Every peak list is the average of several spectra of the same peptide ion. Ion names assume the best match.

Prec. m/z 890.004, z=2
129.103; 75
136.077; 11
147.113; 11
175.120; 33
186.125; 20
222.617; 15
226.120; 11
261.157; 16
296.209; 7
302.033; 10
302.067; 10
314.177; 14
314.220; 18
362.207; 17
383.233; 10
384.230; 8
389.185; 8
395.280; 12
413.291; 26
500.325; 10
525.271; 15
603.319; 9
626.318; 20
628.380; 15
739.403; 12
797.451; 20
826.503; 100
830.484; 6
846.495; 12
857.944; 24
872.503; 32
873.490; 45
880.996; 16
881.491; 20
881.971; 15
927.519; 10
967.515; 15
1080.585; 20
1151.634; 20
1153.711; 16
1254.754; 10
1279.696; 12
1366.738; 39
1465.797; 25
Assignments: 129.103 y1-H2O; 136.077 imm. Y; 147.113 y1; 186.125 b2; 261.157 y2; 296.209 b3-H2O; 314.220 b3; 362.207 y3; 395.280 b4-H2O; 413.291 b4; 500.325 b5; 525.271 y4; 626.318 y5; 628.380 b6; 739.403 y6; 797.451 y14 2+; 880.996 p-H2O 2+; 881.491 p-NH3 2+; 927.519 b9; 967.515 y8; 1080.585 y9; 1151.634 y10; 1153.711 b11; 1254.754 b12; 1279.696 y11; 1366.738 y12; 1465.797 y13
Proposed sequence: GKKVSQALDILTYTNK
How sure: secure
Modifications: none | Formula: C79H135N21O25 | Share of listed intensity explained: 58% | Cleavages seen: 14 of 15 | Protein's organism: Escherichia coli | Residues whose order the peaks leave open: G1-K2

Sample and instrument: The sample was sourced from Escherichia coli. Precursors were fragmented using HCD.